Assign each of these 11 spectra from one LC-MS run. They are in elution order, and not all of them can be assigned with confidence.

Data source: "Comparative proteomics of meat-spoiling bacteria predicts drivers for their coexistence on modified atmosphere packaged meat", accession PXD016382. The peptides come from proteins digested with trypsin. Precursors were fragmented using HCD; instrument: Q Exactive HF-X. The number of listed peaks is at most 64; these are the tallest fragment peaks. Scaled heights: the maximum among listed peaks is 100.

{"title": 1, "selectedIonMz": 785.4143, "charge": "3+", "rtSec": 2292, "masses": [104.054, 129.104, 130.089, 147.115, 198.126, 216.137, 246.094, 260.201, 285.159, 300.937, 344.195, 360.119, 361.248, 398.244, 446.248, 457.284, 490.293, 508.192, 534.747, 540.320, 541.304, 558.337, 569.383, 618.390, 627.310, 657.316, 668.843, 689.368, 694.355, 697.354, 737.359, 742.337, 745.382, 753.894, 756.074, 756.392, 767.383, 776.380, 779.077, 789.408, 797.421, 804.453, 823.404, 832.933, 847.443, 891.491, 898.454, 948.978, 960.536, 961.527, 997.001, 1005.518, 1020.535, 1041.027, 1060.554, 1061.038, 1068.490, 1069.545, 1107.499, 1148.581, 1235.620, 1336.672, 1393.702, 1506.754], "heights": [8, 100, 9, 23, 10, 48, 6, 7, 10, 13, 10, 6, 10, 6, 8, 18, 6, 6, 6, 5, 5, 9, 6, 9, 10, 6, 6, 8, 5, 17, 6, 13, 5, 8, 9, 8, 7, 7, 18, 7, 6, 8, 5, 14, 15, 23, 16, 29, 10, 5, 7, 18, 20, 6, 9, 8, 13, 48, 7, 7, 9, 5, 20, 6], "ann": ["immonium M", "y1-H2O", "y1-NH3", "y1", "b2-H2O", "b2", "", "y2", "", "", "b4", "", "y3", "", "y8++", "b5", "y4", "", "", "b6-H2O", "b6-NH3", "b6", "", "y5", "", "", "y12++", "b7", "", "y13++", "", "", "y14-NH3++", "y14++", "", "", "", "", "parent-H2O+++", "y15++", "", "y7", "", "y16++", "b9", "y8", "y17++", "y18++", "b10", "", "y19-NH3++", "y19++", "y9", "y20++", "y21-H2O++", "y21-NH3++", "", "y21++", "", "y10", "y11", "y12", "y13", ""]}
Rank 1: SKGALTMSAIGTSQESADKETIK at M+1
Assignment confidence: 99%
Share of listed intensity explained: 78% | Bonds covered: 20 of 22

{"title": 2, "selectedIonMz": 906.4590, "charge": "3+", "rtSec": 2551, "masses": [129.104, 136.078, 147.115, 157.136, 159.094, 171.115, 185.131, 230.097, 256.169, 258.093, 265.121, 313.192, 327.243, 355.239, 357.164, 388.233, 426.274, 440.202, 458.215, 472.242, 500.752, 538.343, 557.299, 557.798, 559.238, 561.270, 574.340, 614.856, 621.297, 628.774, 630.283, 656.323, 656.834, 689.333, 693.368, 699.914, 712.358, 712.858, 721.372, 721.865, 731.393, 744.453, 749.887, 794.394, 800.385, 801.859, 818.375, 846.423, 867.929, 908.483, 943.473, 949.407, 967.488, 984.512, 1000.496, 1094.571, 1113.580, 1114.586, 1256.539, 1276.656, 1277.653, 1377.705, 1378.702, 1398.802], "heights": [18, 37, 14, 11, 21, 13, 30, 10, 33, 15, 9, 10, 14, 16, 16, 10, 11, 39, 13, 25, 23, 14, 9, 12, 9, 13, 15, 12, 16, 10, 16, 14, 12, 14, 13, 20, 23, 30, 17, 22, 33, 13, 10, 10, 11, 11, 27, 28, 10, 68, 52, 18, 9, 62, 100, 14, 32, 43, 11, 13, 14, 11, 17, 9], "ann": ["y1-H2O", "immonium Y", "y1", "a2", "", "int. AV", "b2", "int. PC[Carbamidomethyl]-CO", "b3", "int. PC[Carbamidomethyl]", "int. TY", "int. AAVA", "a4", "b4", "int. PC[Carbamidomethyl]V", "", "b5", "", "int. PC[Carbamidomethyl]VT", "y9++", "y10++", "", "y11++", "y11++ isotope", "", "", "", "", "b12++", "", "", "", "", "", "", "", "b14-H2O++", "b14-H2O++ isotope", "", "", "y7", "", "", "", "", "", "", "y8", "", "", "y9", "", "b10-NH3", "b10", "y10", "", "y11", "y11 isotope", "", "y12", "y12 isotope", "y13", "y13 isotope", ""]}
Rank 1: IAAVAKEDGEPC[Carbamidomethyl]VTYIGPN[Deamidated]GAGHYVK
Assignment confidence: 98%
Share of listed intensity explained: 63% | Bonds covered: 14 of 25

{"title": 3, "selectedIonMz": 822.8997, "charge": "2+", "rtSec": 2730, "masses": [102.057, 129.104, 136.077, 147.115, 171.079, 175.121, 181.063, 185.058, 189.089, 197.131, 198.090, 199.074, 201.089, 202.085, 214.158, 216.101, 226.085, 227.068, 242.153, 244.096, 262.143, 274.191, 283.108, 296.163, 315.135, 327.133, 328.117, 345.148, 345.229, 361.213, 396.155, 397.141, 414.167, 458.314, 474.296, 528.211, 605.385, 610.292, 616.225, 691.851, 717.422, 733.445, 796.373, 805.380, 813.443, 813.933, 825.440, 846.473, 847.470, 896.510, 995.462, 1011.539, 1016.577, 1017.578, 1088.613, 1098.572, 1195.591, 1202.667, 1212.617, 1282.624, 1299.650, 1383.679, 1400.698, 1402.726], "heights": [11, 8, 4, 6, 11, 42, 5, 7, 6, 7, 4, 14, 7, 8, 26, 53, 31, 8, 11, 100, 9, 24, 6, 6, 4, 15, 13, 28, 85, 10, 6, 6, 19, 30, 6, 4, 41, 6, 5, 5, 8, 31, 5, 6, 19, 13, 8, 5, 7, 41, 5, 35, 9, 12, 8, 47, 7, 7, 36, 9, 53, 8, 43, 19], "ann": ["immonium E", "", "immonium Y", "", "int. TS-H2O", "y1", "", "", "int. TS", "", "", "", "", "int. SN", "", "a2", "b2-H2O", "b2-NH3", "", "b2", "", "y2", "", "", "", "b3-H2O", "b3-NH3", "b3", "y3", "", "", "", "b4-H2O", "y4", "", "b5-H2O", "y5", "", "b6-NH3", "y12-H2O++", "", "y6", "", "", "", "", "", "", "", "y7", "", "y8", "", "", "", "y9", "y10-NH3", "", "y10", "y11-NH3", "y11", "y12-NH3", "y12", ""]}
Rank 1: NETSNSDYQFIAVR at M+1
Assignment confidence: 99%
Share of listed intensity explained: 75% | Bonds covered: 12 of 13

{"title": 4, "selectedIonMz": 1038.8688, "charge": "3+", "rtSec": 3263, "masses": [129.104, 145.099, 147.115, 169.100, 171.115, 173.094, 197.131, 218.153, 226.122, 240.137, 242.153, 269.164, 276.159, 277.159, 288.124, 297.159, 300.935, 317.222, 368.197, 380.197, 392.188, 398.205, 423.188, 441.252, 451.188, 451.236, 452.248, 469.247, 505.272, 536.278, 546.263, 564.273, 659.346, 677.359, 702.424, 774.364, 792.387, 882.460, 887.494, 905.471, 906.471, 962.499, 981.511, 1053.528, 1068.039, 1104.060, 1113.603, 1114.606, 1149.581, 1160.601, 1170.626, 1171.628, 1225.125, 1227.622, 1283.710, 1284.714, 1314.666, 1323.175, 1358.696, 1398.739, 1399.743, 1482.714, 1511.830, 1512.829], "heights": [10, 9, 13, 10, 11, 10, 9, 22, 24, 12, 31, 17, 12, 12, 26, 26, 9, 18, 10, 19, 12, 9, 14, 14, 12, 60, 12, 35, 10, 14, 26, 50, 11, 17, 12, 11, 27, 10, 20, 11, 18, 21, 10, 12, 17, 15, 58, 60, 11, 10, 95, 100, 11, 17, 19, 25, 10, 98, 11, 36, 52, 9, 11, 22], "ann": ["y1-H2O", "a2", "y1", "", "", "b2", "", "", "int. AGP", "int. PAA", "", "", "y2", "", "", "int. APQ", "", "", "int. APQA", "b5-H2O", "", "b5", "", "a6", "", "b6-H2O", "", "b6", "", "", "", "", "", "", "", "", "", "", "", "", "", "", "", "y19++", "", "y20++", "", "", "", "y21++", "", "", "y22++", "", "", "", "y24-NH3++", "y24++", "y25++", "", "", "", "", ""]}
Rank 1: TAGPAAPVEITGLNNAPQAGDRFVVFEDEK at M+1
Assignment confidence: 90%
Share of listed intensity explained: 30% | Bonds covered: 9 of 29

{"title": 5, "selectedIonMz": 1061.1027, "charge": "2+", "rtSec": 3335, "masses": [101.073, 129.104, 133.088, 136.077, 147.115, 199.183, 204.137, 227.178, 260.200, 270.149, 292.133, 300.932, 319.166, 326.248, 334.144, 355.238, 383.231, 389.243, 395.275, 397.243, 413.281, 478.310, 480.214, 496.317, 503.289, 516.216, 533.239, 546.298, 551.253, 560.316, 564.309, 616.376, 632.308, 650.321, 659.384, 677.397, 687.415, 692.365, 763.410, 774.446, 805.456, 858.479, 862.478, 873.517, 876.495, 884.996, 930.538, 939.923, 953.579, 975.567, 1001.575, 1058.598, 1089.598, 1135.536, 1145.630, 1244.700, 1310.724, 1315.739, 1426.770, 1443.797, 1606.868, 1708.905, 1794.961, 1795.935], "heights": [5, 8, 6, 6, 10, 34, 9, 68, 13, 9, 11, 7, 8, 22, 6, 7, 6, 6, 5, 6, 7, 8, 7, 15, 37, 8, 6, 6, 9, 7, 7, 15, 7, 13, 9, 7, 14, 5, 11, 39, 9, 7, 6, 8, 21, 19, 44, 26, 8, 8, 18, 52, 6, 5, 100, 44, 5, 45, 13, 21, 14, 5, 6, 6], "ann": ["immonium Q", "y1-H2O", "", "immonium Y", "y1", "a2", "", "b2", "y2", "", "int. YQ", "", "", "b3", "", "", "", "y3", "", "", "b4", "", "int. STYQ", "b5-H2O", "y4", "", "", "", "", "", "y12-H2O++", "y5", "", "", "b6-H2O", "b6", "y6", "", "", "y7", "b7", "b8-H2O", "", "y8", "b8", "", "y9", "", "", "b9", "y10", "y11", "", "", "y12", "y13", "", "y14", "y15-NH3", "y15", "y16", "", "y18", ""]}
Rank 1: IIVSTYQAVSGAGVSAINELK at M+1
Assignment confidence: 99%
Share of listed intensity explained: 76% | Bonds covered: 19 of 20

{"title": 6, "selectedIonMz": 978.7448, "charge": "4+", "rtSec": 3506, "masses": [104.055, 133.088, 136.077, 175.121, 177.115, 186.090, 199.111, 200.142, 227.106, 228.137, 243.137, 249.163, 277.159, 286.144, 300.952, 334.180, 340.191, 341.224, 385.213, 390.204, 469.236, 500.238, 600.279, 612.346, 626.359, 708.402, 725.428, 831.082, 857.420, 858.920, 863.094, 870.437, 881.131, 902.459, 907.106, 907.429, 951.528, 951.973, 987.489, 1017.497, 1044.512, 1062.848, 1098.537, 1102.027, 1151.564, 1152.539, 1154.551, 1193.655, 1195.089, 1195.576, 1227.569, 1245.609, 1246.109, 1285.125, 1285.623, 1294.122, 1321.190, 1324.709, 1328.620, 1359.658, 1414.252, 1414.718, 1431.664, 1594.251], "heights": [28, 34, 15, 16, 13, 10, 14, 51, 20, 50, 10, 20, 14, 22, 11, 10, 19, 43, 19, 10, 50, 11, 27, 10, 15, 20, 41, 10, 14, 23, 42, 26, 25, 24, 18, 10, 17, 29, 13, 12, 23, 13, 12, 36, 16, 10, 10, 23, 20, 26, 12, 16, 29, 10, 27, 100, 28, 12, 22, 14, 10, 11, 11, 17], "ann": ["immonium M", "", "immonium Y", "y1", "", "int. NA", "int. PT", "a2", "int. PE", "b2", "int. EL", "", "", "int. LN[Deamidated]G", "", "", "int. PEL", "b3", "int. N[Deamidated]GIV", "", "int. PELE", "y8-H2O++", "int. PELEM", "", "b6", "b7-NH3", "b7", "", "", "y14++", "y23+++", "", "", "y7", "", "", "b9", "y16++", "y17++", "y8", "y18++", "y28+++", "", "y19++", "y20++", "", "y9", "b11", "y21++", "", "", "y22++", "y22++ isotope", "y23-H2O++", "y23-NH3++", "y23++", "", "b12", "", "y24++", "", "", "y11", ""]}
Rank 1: NLLN[Deamidated]GIVPELEMPTSVDNASVSVVNYHDGQYHLER at M+1
Assignment confidence: 90%
Share of listed intensity explained: 73% | Bonds covered: 20 of 34

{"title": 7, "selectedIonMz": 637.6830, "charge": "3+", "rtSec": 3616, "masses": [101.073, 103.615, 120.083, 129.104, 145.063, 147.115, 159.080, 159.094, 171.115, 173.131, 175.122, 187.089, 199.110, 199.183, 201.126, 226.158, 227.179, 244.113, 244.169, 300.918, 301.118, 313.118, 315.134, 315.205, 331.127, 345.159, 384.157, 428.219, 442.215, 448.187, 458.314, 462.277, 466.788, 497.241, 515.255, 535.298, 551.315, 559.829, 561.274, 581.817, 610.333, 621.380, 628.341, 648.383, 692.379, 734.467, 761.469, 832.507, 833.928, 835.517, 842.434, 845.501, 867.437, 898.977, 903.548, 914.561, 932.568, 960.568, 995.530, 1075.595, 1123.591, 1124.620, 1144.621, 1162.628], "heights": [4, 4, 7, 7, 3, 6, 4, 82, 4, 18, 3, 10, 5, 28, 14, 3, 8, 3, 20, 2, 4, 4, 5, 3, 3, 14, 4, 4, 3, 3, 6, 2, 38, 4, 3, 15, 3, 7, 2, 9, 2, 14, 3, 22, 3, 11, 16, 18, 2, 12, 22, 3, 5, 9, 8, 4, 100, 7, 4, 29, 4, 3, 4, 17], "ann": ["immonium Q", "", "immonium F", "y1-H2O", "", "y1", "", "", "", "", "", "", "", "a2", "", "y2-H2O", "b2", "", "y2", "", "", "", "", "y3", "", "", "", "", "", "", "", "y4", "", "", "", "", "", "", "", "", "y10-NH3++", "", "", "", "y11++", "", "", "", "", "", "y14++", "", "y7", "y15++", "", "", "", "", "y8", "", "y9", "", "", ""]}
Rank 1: ILGNEFIQKFEEFAPK at M+1
Assignment confidence: 99%
Share of listed intensity explained: 20% | Bonds covered: 10 of 15

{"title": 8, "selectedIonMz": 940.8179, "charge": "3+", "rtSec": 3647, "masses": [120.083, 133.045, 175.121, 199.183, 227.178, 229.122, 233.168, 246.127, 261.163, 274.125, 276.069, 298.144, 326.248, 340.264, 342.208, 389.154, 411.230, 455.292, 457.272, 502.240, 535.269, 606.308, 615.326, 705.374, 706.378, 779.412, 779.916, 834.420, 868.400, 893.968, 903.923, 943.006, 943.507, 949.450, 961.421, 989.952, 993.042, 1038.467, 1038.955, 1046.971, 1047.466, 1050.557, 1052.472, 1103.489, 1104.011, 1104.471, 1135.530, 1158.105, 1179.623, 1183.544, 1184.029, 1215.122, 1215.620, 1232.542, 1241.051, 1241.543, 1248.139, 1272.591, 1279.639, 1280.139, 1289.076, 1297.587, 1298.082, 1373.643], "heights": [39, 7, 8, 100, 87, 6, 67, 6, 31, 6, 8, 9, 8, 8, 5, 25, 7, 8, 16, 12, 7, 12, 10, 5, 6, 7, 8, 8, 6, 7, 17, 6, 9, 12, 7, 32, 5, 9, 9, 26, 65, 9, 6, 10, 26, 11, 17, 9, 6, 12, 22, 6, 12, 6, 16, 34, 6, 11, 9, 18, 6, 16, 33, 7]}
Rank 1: none found

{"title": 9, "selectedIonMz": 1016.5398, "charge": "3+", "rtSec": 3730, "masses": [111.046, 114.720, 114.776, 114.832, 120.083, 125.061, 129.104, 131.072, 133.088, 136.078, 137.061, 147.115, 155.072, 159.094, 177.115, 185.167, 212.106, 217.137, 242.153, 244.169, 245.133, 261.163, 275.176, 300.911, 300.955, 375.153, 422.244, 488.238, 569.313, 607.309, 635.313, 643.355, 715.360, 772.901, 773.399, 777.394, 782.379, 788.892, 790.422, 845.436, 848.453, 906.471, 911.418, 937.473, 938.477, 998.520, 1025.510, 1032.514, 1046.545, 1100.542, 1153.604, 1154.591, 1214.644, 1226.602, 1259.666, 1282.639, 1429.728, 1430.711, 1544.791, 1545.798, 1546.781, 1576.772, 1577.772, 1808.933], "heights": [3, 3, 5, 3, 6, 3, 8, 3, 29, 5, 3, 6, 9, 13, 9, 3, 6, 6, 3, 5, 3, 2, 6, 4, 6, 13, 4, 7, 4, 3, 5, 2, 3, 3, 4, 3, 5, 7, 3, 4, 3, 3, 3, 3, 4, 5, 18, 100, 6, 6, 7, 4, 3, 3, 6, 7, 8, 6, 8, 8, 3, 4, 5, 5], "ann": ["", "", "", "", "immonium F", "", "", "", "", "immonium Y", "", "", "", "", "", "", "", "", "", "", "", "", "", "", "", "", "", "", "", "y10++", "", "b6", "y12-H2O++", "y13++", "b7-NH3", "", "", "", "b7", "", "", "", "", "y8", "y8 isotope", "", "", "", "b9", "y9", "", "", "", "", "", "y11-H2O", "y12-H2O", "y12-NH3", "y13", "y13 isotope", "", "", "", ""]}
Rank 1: KQVGMVFQQPNPFPFSIYDNVTYGLR at M+2
Assignment confidence: 70%
Runners-up: none of these - 30%

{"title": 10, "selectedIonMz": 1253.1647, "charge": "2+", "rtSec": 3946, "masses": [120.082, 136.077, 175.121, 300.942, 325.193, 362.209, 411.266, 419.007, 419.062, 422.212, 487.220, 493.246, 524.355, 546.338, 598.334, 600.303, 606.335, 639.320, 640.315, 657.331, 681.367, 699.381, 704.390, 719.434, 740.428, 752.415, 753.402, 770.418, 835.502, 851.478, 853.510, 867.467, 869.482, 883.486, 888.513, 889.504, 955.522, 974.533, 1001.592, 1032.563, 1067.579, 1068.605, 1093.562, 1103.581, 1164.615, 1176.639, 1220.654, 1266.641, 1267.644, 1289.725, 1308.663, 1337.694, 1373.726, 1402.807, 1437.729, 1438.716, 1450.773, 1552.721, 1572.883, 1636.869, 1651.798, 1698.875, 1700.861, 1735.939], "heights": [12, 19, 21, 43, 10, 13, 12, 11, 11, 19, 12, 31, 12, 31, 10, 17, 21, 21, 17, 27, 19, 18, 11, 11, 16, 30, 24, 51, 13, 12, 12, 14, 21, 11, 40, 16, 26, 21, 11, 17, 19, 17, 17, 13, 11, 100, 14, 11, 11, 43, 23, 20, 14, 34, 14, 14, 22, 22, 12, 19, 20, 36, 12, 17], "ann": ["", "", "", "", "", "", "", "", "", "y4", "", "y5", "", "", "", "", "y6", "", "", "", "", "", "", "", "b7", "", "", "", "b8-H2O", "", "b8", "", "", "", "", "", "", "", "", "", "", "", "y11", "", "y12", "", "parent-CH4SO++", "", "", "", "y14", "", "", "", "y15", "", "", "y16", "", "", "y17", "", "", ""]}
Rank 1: VTEPVTLLVDEGSASASEILAGAM[Oxidation]K at M+1
Assignment confidence: 90%
Share of listed intensity explained: 18% | Bonds covered: 10 of 24

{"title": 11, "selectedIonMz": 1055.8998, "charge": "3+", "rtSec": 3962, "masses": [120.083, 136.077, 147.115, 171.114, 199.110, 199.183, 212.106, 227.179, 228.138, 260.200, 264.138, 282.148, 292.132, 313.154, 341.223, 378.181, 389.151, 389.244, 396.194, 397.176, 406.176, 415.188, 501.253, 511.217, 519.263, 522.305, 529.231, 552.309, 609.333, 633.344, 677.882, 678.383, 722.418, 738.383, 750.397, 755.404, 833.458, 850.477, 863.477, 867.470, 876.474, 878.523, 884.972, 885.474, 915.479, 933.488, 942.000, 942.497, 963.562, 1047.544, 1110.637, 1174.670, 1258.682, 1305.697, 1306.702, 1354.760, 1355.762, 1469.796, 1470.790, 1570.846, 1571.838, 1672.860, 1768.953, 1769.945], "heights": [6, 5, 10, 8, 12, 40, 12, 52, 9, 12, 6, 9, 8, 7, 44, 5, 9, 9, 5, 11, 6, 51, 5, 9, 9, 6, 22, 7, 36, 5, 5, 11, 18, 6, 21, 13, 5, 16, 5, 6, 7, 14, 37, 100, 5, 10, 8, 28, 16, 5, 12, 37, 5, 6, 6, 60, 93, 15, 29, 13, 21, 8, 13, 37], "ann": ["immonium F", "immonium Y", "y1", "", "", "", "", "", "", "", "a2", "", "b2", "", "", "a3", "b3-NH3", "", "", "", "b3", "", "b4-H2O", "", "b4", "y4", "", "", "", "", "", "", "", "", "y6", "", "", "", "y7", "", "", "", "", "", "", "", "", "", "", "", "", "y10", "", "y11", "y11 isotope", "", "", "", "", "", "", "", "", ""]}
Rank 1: QYNLPADKIQLTC[Carbamidomethyl]IEAMPTLLPMFVEK at M+2
Assignment confidence: 90%
Share of listed intensity explained: 13% | Bonds covered: 9 of 26